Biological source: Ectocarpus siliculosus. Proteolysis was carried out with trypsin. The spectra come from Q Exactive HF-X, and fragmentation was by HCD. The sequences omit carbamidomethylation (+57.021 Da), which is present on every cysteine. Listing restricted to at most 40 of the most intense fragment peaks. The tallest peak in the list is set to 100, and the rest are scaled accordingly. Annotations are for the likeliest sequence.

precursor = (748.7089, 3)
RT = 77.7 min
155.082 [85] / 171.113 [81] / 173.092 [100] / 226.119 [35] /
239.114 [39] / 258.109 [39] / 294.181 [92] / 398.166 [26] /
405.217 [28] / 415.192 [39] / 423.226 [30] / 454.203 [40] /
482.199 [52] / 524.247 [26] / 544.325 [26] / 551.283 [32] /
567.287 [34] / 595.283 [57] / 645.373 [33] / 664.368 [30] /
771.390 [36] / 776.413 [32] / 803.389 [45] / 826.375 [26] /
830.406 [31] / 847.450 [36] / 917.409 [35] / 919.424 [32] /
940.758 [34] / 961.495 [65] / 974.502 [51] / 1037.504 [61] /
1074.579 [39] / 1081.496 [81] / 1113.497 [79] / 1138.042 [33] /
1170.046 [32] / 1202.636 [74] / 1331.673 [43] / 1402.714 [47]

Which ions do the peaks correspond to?
544.33 y4, 645.37 y5 +T, 776.41 y6 +M, 847.45 y7 +A, 961.50 y8 +N, 1074.58 y9 +L, 1202.64 y11 +GA, 1331.67 y12 +E, 1402.71 y13 +A, 830.41 y15 2+ +EQ, 1037.50 y20 2+, 171.11 b2 +AV, 919.42 b19 2+, 567.29 b7-H2O, 1081.50 b12-H2O, 258.11 internal-AEG

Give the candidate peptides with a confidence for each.
AVGGSNVEQAEGALNAMTHFIK
Match probability: 99%

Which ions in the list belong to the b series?
b2 and b19.

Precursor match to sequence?
The m/z calculates to 748.7074, so the error is +2.0 ppm.

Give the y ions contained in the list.
y4, y5, y6, y7, y8, y9, y11, y12, y13, y15 and y20.

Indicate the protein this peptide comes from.
Elongation factor 3 (Esi_0003_0273, D7FW62), residues 54 to 75.